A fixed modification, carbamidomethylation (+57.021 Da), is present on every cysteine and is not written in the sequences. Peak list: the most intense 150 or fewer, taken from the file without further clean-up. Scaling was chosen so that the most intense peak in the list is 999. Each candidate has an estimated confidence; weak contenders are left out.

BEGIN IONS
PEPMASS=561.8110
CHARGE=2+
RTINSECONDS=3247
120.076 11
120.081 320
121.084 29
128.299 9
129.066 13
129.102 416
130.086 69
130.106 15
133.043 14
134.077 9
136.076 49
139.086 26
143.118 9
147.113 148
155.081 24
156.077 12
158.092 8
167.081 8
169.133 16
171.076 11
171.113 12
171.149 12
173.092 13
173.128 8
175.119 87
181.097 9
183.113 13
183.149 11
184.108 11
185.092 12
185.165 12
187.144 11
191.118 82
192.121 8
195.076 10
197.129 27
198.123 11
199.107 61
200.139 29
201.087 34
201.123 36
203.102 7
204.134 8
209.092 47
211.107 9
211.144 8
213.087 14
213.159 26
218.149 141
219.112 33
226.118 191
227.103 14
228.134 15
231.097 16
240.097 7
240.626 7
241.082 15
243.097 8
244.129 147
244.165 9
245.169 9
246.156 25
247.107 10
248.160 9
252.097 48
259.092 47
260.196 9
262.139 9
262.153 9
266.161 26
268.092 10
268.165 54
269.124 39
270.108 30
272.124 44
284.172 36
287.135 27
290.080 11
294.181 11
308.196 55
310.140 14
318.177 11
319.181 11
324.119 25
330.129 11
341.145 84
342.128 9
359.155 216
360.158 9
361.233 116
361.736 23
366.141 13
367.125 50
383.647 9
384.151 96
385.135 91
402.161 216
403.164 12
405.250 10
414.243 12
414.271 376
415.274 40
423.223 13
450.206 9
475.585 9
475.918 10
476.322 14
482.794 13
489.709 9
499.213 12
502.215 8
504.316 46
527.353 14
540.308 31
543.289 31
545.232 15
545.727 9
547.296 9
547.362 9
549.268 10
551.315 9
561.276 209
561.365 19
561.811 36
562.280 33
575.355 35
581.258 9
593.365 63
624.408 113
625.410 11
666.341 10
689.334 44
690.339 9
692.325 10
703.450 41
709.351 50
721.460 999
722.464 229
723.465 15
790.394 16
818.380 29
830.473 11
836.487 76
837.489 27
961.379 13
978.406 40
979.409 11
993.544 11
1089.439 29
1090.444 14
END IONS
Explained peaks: 147.113: y1 | 218.149: y2 | 414.271: y4 | 527.353: y5 | 624.408: y6 | 721.460: y7 | 361.233: y7 2+ | 836.487: y8 | 482.794: y9 2+ | 287.135: b2 | 402.161: b3 | 499.213: b4 | 709.351: b6 | 129.102: y1-H2O | 130.086: y1-NH3 | 200.139: y2-H2O | 201.123: y2-NH3 | 269.124: b2-H2O | 270.108: b2-NH3 | 384.151: b3-H2O | 385.135: b3-NH3 | 692.325: b6-NH3 | 561.811: precursor 2+ | 143.118: int. VA-CO | 169.133: int. PV-CO | 171.113: int. VA | 183.149: int. PI-CO | 185.092: int. DP-CO | 197.129: int. PV | 211.144: int. PI | 213.087: int. DP | 244.129: int. KD | 268.165: int. PVA | 308.196: int. PPI | 310.140: int. DPP | 405.250: int. PPIP | 423.223: int. DPPI | 504.316: int. PPIPV | 575.355: int. PPIPVA | 130.106: y1-H2O M+1 | 361.736: y7 2+ M+1 | 403.164: b3 M+1 | 415.274: y4 M+1 | 625.410: y6 M+1 | 722.464: y7 M+1 | 723.465: y7 M+2 | 837.489: y8 M+1
Proposed peptides:
* [Carbamyl]-DKDPPIPVAK [0.90]
Elemental formula: C50H83N13O16 | Theoretical neutral mass: 1121.6081 Da | Precursor mass error: -0.6 ppm | Intensity explained: 58% | From protein: Protein disulfide-isomerase A4 (PDIA4, P13667) | Neutral mass: 1121.607 Da | Order not shown by the fragments: P7-V8

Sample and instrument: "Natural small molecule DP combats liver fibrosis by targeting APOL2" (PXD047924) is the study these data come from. This one is from Homo sapiens. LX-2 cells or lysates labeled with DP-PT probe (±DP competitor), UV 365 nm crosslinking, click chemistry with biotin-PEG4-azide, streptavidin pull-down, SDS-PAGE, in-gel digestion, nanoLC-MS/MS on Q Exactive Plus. For digestion, trypsin was used. Which fragmentation method? HCD.